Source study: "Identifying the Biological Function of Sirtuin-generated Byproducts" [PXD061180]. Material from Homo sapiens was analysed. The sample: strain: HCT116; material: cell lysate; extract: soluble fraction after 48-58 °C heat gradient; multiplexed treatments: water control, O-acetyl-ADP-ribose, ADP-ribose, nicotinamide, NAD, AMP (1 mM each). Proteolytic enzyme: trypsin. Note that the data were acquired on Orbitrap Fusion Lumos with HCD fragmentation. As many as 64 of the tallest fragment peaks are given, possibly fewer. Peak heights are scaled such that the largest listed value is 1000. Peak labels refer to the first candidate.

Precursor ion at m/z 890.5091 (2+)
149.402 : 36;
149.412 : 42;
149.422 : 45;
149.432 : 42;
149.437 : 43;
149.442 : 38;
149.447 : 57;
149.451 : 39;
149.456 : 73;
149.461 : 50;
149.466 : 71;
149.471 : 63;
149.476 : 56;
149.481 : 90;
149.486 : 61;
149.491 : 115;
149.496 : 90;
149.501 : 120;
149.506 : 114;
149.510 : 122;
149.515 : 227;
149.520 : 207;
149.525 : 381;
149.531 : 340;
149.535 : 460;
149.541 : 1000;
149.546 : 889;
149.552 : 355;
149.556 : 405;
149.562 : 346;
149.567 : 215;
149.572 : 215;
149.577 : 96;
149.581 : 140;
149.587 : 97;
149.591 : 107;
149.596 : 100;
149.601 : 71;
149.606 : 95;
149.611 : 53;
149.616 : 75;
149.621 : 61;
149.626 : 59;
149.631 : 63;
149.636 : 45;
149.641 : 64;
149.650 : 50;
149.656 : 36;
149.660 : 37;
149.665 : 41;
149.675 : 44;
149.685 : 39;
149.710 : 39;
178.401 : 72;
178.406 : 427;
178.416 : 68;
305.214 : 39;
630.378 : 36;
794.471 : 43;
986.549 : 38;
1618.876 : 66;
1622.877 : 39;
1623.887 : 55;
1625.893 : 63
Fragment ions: no ion series assigned
ID: none found
Neutral mass: 1779.004 Da